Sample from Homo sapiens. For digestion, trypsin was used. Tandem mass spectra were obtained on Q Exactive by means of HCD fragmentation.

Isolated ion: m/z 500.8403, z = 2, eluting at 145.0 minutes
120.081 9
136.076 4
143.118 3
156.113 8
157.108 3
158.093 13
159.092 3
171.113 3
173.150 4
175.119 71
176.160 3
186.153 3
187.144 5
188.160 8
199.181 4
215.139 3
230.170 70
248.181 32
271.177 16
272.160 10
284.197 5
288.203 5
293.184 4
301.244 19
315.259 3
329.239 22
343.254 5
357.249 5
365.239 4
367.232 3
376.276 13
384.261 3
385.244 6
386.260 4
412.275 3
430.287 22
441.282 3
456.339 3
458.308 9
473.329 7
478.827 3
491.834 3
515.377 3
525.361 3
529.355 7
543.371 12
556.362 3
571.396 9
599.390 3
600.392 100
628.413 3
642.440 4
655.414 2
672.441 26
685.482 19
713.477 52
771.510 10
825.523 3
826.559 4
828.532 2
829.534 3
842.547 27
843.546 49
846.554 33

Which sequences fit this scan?
(tmt)-VTLGLIR (99%)

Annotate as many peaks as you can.
175.119: y_1, 288.203: y_2, 458.308: y_4, 571.396: y_5, 672.441: y_6, 329.239: b_1, 430.287: b_2, 543.371: b_3, 600.392: b_4, 713.477: b_5, 826.559: b_6, 157.108: y_1-H2O, 158.093: y_1-NH3, 271.177: y_2-NH3, 384.261: y_3-NH3, 441.282: y_4-NH3, 655.414: y_6-NH3, 412.275: b_2-H2O, 525.361: b_3-H2O, 301.244: a_1, 515.377: a_3, 685.482: a_5, 491.834: parent-H2O++, 143.118: int. LG-CO, 171.113: int. LG, 187.144: int. TL-CO, 215.139: int. TL, 272.160: int. TLG, 284.197: int. LGL, 385.244: int. TLGL, 230.170: whole tag

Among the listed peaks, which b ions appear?
b1, b2, b3, b4, b5 and b6.

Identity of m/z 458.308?
Ion: y_4. m/z: 458.308. Corresponds to the last 4 residues (GLIR), charge 1+.

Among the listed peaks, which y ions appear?
y1, y2, y4, y5 and y6.

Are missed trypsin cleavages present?
No.